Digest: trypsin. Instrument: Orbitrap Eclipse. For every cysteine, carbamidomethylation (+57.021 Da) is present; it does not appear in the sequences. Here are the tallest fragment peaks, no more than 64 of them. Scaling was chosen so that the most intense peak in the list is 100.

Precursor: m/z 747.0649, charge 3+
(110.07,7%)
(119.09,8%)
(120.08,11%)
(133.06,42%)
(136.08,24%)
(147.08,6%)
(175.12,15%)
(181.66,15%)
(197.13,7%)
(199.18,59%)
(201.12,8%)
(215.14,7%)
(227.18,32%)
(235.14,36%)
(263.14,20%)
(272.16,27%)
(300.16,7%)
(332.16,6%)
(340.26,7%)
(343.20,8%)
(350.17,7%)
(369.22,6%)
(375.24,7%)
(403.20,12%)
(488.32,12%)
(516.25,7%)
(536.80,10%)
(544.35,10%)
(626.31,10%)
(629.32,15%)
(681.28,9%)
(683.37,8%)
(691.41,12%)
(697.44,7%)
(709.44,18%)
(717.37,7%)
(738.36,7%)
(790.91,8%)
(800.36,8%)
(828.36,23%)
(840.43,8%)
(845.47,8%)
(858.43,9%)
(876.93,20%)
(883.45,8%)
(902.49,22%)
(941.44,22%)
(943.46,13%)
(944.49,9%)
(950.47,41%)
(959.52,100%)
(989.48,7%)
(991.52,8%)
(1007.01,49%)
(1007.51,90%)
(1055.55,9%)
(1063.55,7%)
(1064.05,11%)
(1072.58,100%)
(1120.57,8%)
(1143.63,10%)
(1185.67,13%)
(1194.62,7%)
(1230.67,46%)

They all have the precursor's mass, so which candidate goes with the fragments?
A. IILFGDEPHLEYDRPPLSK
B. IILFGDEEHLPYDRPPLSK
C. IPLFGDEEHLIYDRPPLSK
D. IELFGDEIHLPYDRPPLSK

B; IILFGDEEHLPYDRPPLSK. Matched ions (b and y): 9 for A, 12 for B, 2 for C and 6 for D.

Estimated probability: 99%
Fragment annotation: 697.44 -> y6+ | 1072.58 -> y9+ | 536.80 -> y9++ | 1185.67 -> y10+ | 790.91 -> y13++ | 876.93 -> y15++ | 950.47 -> y16++ | 1007.01 -> y17++ | 1063.55 -> y18++ | 227.18 -> b2+ | 340.26 -> b3+ | 544.35 -> b5+ | 1055.55 -> y9-NH3+ | 717.37 -> y12-H2O++ | 199.18 -> a2+ | 110.07 -> imm H | 120.08 -> imm F | 136.08 -> imm Y | 1007.51 -> y17++ isotope | 1064.05 -> y18++ isotope